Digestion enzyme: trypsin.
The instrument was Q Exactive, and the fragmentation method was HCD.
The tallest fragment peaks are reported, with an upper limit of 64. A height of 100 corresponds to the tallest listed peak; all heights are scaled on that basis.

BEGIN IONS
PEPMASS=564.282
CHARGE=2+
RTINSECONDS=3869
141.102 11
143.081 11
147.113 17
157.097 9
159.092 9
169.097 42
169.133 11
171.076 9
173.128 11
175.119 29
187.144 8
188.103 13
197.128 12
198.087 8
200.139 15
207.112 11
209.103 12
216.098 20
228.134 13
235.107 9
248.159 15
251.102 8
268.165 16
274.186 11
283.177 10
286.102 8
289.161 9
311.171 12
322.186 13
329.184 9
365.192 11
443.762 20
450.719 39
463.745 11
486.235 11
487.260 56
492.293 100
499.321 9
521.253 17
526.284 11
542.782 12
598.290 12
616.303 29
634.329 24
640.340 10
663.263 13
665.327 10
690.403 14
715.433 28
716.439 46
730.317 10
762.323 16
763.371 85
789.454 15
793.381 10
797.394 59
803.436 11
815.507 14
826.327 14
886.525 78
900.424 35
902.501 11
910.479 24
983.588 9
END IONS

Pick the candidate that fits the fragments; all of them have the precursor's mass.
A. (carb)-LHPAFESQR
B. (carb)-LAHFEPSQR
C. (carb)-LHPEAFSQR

Option B.

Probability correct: 85%
Ions assigned:
mz,ion
763.371,y6
487.260,y4
450.719,y7++
900.424,y7
616.303,y5
175.119,y1
200.139,a2
228.134,b2
598.290,y5-H2O
365.192,b3
486.235,y8++
157.097,b1